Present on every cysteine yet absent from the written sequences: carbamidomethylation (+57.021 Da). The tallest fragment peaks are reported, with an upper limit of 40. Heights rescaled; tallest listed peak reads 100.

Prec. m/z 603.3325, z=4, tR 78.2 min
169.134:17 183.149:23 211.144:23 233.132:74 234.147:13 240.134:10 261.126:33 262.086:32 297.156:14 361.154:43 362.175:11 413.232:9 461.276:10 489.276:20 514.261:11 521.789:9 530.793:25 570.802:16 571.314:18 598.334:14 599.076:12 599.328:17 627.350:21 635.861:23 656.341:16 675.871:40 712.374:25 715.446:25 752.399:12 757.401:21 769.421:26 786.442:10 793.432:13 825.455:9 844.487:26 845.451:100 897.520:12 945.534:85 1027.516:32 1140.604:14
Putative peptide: KEGGLGNLKYPLLSDINHQVSK
Confidence in the match: very strong, 99%
Next best: none
PTMs: none; Chemical formula: C107H176N30O33; Calculated mass: 2409.3016 Da; Precursor error: -0.3 ppm; Cleavages seen: 12 of 21; Measured neutral mass: 2409.301 Da; Order not shown by the fragments: K1-N7, S14-D15, Q19-V20, S21-K22
Marked peaks:
internal-PL-CO	183.149
internal-PL	211.144
y2	234.147
b2-H2O	240.134
internal-YP	261.126
b3-H2O	297.156
y7++	413.232
y4	461.276
y9++	514.261
b10-H2O++	521.789
b10++	530.793
y10++	570.802
y5	598.334
precursor-NH3++++	599.076
precursor-NH3++++ isotope	599.328
y11++	627.350
b12++	635.861
b7	656.341
y12++	675.871
y6	712.374
b8-NH3	752.399
y13++	757.401
b8	769.421
b15++	793.432
y7	825.455
b9	897.520
y9	1027.516
y10	1140.604

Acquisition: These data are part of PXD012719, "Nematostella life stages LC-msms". The biological material was derived from Nematostella vectensis. The proteins underwent trypsin digestion. Instrument: Q Exactive, HCD.